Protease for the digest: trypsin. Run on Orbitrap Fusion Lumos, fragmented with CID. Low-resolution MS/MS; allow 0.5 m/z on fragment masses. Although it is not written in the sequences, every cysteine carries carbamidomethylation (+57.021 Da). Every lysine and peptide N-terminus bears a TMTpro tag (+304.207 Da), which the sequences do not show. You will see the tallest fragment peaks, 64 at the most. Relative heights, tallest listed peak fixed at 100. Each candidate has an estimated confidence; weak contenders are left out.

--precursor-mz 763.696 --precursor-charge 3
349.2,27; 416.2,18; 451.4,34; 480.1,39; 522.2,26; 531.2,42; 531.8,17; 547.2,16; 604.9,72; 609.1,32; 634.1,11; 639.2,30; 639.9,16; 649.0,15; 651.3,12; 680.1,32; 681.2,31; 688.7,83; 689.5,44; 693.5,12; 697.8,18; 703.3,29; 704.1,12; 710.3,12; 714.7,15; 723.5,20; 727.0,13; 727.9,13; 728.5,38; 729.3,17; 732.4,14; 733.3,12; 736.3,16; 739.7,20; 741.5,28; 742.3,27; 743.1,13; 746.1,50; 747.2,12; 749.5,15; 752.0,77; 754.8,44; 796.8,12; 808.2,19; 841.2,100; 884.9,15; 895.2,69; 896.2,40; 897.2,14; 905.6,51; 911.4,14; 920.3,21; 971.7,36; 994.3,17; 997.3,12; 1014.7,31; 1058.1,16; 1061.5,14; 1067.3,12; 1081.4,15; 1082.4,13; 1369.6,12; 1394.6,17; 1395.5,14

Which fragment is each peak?
| m/z | ion |
|---|---|
| 349.2 | y3 |
| 480.1 | y4 |
| 609.1 | y5 |
| 680.1 | y6 |
| 808.2 | y7 |
| 895.2 | y8 |
| 994.3 | y9 |
| 1081.4 | y10 |
| 729.3 | y13^2 |
| 703.3 | b5 |
| 1061.5 | b8 |
| 604.9 | b9^2 |
| 1394.6 | b11 |
| 697.8 | b11^2 |
| 741.5 | b12^2 |
| 841.2 | b14^2 |
| 905.6 | b15^2 |
| 1014.7 | b17^2 |
| 1058.1 | b18^2 |
| 639.2 | b10-H2O^2 |
| 688.7 | b11-H2O^2 |
| 732.4 | b12-H2O^2 |
| 704.1 | b5 M+1 |
| 896.2 | y8 M+1 |
| 1082.4 | y10 M+1 |
| 1395.5 | b11 M+1 |

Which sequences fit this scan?
AANAAENDFSVSQAEMSSR [confident]

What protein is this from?
ATP-binding cassette sub-family F member 1 (ABCF1, Q8NE71), residues 276 to 294.